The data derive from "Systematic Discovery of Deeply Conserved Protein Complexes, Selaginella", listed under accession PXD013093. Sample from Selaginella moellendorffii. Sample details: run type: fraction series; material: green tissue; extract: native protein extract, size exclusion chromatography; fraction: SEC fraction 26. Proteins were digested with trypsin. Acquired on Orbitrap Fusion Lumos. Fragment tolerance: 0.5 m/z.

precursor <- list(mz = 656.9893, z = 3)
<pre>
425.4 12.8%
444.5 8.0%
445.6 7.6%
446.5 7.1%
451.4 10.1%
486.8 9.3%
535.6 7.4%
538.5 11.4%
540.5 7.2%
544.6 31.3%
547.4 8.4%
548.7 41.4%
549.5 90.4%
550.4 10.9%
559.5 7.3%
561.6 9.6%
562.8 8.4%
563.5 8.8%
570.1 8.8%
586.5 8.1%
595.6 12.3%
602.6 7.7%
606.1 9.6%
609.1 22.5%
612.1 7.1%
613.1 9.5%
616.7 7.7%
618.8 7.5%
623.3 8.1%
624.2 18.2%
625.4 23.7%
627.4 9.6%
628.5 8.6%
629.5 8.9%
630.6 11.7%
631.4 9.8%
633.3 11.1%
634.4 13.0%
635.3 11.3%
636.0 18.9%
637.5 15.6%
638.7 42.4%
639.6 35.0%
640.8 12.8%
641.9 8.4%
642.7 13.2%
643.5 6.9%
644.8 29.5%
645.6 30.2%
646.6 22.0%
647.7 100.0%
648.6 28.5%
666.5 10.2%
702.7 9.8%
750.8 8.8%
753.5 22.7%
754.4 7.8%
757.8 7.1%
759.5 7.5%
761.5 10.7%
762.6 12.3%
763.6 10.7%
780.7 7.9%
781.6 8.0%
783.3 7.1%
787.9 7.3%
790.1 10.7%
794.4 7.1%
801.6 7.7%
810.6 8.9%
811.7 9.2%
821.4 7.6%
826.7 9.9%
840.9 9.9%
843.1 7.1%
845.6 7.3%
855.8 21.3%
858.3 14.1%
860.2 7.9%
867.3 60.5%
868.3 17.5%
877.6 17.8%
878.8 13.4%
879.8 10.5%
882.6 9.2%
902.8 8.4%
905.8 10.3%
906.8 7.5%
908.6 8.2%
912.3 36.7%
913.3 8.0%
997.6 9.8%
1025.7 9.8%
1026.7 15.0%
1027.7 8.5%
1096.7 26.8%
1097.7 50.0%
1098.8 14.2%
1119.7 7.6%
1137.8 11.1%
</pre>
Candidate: VHIVHLSDADESMQM(ox)IK 0.60; VHIVHLSDADESM(ox)QMIK 0.35
Same sequence; the site is what is uncertain.
Species: Selaginella moellendorffii
Peak labels (first sequence):
b(8)^2: 451.4
b(9)^2: 486.8
b(10)^2: 544.6
b(5): 586.5
b(11)^2: 609.1
y(11)^2: 636.0
y(5): 666.5
y(6): 753.5
y(6) 13C: 754.4
y(14)^2: 810.6
y(15)^2: 867.3
b(16)^2: 912.3